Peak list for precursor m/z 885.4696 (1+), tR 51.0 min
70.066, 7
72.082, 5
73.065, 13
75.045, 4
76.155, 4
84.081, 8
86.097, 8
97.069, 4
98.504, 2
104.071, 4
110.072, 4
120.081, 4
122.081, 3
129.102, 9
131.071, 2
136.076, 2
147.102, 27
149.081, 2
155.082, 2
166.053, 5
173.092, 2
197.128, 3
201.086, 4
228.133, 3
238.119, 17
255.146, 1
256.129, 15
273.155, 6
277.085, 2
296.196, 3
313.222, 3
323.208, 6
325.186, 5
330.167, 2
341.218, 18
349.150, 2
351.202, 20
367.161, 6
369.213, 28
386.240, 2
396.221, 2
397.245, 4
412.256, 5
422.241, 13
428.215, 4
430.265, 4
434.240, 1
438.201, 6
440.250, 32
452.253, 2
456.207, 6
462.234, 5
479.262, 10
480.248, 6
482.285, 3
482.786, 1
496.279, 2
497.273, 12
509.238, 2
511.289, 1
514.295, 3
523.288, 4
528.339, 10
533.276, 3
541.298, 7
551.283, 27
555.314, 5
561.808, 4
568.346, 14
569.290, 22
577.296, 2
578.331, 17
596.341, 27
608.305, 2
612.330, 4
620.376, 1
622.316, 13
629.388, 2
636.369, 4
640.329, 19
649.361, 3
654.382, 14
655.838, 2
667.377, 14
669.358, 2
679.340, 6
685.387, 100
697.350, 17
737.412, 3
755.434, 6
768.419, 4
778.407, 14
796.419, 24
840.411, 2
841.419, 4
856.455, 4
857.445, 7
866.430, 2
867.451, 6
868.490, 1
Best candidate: PGTEAIAGVA
Probability: 80%
Also possible: AEPGTIAGVA 10%
Another sequence also explains some of the peaks.
Precursor neutral mass: 884.462 Da
Ion assignments for the first candidate:
551.283 → b6-H2O+
796.419 → b9+
569.290 → b6+
640.329 → b7+
341.218 → int. IAGV
697.350 → b8+
256.129 → b3+
778.407 → b9-H2O+
622.316 → b7-H2O+
86.097 → imm(L/I)
541.298 → a6+
70.066 → imm(P)
456.207 → b5+
438.201 → b5-H2O+
679.340 → b8-H2O+
867.451 → prec-H2O+
72.082 → imm(V)
768.419 → a9+
428.215 → a5+
430.265 → y5+
612.330 → y7-H2O+
228.133 → a3+
155.082 → b2+
669.358 → a8+

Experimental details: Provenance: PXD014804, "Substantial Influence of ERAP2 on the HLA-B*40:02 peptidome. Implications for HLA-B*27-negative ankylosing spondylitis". Source organism: Homo sapiens. Experimental condition: strain: HMy2.C1R transfected with HLA-B*40:02; material: B lymphoblastoid cells; extract: HLA class I-bound peptides (W6/32 immunoaffinity, acid elution). There was no protease digestion in this experiment. Mass spectrometer: Q Exactive. Fragmentation method: HCD.